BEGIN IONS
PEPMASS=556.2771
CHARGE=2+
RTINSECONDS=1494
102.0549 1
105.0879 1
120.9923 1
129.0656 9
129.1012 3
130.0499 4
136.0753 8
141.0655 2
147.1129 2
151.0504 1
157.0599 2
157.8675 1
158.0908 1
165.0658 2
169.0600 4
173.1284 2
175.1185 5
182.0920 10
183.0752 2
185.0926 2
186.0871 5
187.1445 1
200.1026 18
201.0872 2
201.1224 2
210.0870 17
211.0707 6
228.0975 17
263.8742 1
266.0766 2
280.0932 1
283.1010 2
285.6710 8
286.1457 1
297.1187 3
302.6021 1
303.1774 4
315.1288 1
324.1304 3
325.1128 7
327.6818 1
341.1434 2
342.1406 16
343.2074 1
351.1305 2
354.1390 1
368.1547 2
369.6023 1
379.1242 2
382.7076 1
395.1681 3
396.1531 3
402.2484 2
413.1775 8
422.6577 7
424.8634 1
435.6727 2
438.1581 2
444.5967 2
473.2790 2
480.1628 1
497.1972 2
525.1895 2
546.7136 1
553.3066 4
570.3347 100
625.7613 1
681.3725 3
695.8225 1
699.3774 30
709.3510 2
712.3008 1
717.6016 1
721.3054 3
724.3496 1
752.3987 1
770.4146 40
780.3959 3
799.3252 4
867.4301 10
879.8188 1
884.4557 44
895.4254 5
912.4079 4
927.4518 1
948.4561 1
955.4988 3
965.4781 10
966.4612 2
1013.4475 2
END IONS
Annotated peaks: 570.33 y_5, 884.46 y_8, 770.41 y_7, 699.38 y_6, 200.10 a_2, 228.10 b_2, 210.09 b_2-H2O, 342.14 b_3, 867.43 y_8-NH3, 129.07 a_1, 413.18 b_4, 285.67 y_5++, 325.11 b_3-NH3, 211.07 b_2-NH3, 186.09 internal AN, 175.12 y_1, 553.31 y_5-NH3, 303.18 y_2, 324.13 b_3-H2O, 396.15 b_4-NH3, 395.17 b_4-H2O, 297.12 internal NAE-H2O, 955.50 y_9, 681.37 y_6-H2O, 183.08 internal AE-H2O, 157.06 b_1, 402.25 y_3, 525.19 b_5-NH3, 473.28 y_4, 201.09 internal AE, 102.05 immonium E, 315.13 internal NAE, 752.40 y_7-H2O, 158.09 y_1-NH3
Candidates, best first:
  (+42.01)-NANAEPAVQR	firm, 99%
Modified residues: acetylation on the N-terminus; Formula: C45H74N16O17; Precursor error: -1.9 ppm; Explained intensity: 75%; Bond coverage: 9 of 9; Protein's organism: Homo sapiens; Residues the ladder does not order: none

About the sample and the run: The biological source of the sample is Homo sapiens. Cleaved with trypsin. Which fragmentation method? HCD.